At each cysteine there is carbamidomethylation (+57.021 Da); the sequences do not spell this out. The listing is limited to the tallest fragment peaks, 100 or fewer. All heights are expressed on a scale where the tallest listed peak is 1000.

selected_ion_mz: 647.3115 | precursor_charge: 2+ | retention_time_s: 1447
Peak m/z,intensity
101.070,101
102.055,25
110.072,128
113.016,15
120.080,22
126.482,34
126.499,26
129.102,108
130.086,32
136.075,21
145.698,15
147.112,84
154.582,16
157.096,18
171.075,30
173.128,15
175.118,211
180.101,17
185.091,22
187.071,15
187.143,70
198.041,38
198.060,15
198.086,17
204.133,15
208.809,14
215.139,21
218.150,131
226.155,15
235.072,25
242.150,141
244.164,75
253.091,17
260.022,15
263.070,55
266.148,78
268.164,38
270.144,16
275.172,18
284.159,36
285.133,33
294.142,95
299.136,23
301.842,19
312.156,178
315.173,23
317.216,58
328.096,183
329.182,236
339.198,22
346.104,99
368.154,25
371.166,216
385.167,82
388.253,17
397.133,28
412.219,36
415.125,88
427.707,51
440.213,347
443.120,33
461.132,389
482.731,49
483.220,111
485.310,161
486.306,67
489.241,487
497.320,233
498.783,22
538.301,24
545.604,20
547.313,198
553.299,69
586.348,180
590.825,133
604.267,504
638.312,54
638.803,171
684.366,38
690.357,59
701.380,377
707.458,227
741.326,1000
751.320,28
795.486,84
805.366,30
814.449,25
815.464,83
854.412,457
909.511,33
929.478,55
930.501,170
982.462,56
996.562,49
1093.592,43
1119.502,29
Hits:
* (-17.03)-QSLQIHDGQER, 99%
Modifications: cyclisation to pyroglutamate on the N-terminus; Calculated monoisotopic mass: 1292.6109 Da; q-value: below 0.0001; Source protein: Knr4/Smi1-like domain-containing protein (SMACR_04405, A0A8S8ZQY2); Taxon: Sordaria macrospora; Neutral mass: 1292.608 Da; Residues the ladder does not order: Q1-L3, G8-E10
Explained peaks: 175.118 -> y1, 489.241 -> y4, 604.267 -> y5, 741.326 -> y6, 371.166 -> y6²⁺, 854.412 -> y7, 427.707 -> y7²⁺, 982.462 -> y8, 312.156 -> b3, 440.213 -> b4, 553.299 -> b5, 690.357 -> b6, 1119.502 -> b10, 482.731 -> y8-H2O²⁺, 483.220 -> y8-NH3²⁺, 294.142 -> b3-H2O, 171.075 -> a2, 284.159 -> a3, 412.219 -> a4, 638.312 -> precursor-H2O²⁺, 638.803 -> precursor-NH3²⁺, 242.150 -> internal-LQ, 253.091 -> internal-HD, 329.182 -> internal-SLQ, 101.070 -> immonium Q, 102.055 -> immonium E, 110.072 -> immonium H
Looks chimeric with: ESM(+15.99)DIDTPAVAK/2 at m/z 646.81, with 147.112 -> y1, 218.150 -> y2, 317.216 -> y3, 388.253 -> y4, 485.310 -> y5, 701.380 -> y7

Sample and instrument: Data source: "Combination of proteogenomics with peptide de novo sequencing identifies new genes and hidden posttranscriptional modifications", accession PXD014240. Sample: Sordaria macrospora. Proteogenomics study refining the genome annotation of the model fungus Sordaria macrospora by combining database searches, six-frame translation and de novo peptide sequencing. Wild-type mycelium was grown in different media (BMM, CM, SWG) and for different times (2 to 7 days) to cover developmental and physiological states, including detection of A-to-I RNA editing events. Sample conditions: strain: R19027 (wild type); genotype: wild type; genome: PRJNA391581; material: mycelium; time: 7 days; medium: BMM liquid medium; method: trypsin digestion, pH 8. The proteins had been digested by trypsin.